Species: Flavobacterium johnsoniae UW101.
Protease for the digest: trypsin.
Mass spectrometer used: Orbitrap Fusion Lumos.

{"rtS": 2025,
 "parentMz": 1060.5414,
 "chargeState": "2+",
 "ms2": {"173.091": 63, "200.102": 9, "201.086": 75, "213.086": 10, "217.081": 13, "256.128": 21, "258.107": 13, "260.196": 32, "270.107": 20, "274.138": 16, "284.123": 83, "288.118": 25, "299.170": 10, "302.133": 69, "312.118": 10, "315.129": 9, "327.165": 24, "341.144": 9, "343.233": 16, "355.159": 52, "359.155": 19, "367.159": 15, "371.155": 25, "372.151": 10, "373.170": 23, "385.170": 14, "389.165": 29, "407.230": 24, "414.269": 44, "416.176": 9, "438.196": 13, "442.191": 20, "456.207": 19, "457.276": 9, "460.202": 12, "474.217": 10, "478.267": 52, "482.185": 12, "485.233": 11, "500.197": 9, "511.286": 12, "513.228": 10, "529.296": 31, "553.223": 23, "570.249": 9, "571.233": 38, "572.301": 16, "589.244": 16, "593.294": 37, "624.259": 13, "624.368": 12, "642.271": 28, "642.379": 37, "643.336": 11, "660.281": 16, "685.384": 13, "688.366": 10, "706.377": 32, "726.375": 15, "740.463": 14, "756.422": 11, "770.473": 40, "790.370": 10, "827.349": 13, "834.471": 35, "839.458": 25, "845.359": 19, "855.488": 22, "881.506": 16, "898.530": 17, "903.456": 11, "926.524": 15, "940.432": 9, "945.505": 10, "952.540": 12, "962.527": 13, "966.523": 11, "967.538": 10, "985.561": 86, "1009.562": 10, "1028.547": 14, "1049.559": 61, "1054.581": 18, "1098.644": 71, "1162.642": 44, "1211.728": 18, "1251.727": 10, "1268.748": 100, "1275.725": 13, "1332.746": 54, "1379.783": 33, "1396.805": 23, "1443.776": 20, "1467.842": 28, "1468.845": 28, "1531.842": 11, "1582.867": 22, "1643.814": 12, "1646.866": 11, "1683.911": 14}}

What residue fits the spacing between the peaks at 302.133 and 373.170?
The match is alanine (A): gap 71.037, residue mass 71.037.

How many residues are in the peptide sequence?
The peptide has 20 residues.

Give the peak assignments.
173.091 is a2 | 200.102 is int. AQ | 201.086 is b2 | 217.081 is int. TD | 260.196 is y2 | 270.107 is int. ATD-H2O | 274.138 is a3 | 284.123 is b3-H2O | 288.118 is int. ATD | 299.170 is int. QGL | 302.133 is b3 | 315.129 is int. DAQ | 343.233 is y3-CH4SO | 355.159 is b4-H2O | 359.155 is int. ATDA | 372.151 is int. DAQG | 373.170 is b4 | 389.165 is int. TATD | 407.230 is y3 | 414.269 is y4-CH4SO | 416.176 is int. TDAQ | 456.207 is b5-H2O | 457.276 is int. LSQK | 474.217 is b5 | 478.267 is y4 | 529.296 is y5-CH4SO | 571.233 is b6-H2O | 589.244 is b6 | 593.294 is y5 | 642.271 is b7-H2O | 642.379 is y6-CH4SO | 660.281 is b7 | 688.366 is y6-H2O | 706.377 is y6 | 770.473 is y7-CH4SO | 827.349 is b9-H2O | 834.471 is y7 | 845.359 is b9 | 898.530 is y8-CH4SO | 940.432 is b10-H2O | 945.505 is y8-NH3 | 962.527 is y8 | 985.561 is y9-CH4SO | 1028.547 is prec-CH4SO++ | 1049.559 is y9 | 1098.644 is y10-CH4SO | 1162.642 is y10 | 1211.728 is y11-CH4SO | 1268.748 is y12-CH4SO | 1275.725 is y11 | 1332.746 is y12 | 1396.805 is y13-CH4SO | 1443.776 is y13-NH3 | 1467.842 is y14-CH4SO | 1468.845 is y14-CH4SO iso1 | 1531.842 is y14 | 1582.867 is y15-CH4SO | 1646.866 is y15 | 1683.911 is y16-CH4SO

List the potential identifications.
AETATDAQGLLSQKLDAM(+15.99)LK
Match confidence: almost certain
Other candidates: none

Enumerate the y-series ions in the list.
y2, y3, y4, y5, y6, y7, y8, y9, y10, y11, y12, y14 and y15.

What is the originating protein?
GldL (gldL, A5FIS9), residues 86 to 105.

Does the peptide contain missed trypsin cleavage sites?
n = 1; after K14.